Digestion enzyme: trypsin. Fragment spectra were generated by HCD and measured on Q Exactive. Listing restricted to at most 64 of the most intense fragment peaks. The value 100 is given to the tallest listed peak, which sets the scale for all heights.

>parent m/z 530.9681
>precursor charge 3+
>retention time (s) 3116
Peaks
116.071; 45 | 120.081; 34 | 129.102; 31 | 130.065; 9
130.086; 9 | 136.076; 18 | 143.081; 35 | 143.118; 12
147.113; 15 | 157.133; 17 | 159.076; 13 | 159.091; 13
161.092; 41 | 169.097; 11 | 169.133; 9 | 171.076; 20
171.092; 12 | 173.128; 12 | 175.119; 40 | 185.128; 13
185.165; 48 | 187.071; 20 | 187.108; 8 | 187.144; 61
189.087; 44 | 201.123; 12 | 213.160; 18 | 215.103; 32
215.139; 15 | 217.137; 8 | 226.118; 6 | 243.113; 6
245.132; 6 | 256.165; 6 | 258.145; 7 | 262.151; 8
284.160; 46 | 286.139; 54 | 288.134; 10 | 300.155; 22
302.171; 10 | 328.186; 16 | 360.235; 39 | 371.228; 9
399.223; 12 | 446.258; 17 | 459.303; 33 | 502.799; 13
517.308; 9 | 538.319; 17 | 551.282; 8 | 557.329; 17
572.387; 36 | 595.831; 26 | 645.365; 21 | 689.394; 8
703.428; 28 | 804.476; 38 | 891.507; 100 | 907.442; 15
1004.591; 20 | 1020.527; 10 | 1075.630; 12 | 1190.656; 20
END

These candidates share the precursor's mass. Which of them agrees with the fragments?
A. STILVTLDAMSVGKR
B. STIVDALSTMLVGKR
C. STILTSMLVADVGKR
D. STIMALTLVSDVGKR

STIVDALSTMLVGKR, option B. Matched b and y fragment ions: 6 for A, 17 for B, 6 for C and 6 for D.

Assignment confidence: almost certain
Peak assignments: internal AL-CO at 157.133; internal DA-CO at 159.076; a2 at 161.092; b2-H2O at 171.076; internal LS-CO at 173.128; y1 at 175.119; internal AL at 185.128; internal IV-CO at 185.165; internal DA at 187.071; internal VD-CO at 187.108; internal TI-CO at 187.144; b2 at 189.087; internal LS at 201.123; internal IV at 213.160; internal VD at 215.103; internal TI at 215.139; internal ML-CO at 217.137; internal ML at 245.132; b3-H2O at 284.160; internal VDA at 286.139; internal DAL at 300.155; b3 at 302.171; internal IVD at 328.186; y3 at 360.235; internal IVDA at 399.223; y8 2+ at 446.258; y4 at 459.303; y9 2+ at 502.799; y10 2+ at 538.319; y5 at 572.387; y11 2+ at 595.831; y12 2+ at 645.365; y6 at 703.428; y7 at 804.476; y8 at 891.507; y9 at 1004.591; y10 at 1075.630; y11 at 1190.656